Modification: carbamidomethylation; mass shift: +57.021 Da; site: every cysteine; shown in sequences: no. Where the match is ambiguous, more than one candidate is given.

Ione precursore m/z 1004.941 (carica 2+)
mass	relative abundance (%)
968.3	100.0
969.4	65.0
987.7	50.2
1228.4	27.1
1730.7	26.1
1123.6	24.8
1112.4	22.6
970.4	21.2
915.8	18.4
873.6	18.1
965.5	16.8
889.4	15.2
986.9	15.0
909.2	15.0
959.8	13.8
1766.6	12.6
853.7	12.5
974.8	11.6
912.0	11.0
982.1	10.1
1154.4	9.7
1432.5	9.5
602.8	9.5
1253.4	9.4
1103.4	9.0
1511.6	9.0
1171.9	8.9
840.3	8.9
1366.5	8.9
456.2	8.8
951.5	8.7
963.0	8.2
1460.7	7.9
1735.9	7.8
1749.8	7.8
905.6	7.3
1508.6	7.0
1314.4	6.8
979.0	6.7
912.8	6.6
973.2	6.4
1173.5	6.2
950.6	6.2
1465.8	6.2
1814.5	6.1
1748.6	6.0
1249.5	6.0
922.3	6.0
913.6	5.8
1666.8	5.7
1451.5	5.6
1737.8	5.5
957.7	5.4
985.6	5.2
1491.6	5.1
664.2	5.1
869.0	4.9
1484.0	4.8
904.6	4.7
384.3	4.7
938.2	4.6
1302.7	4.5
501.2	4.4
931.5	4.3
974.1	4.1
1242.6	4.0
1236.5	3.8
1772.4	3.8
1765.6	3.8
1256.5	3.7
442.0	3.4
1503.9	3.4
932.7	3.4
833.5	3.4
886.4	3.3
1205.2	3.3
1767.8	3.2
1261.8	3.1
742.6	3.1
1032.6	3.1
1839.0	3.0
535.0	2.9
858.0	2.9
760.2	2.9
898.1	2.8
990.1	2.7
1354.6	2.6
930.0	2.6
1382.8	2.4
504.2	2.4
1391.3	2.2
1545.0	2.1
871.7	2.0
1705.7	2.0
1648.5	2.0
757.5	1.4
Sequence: GDAAGEQQESFENSSEVPK (0.90)
Chemical formula: C82H125N23O36; Theoretical neutral mass: 2007.8658 Da; Explained intensity: 10%; Bond coverage: 6 of 18; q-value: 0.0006; Protein's organism: Ceratopteris richardii; Precursor neutral mass: 2007.867 Da
Explained peaks:
| m/z | ion |
|---|---|
| 889.4 | y(8) |
| 1123.6 | y(10) |
| 1508.6 | y(13) |
| 501.2 | b(6) |
| 757.5 | b(8) |
| 886.4 | b(9) |
| 1249.5 | b(12) |
| 1666.8 | b(16) |
| 1491.6 | y(13)-NH3 |
| 1103.4 | b(11)-NH3 |
| 1432.5 | b(14)-H2O |
| 1648.5 | b(16)-H2O |

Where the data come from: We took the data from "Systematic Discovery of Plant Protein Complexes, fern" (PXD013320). Biological source: Ceratopteris richardii. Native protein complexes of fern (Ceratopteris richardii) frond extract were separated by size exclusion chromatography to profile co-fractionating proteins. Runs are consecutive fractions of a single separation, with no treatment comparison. The sample: run type: fraction series; material: frond extract; extract: native extract, size exclusion chromatography. The proteins were cleaved with trypsin. For these measurements the instrument was Orbitrap Fusion. Fragments were measured at unit resolution, so match them within 0.5 m/z.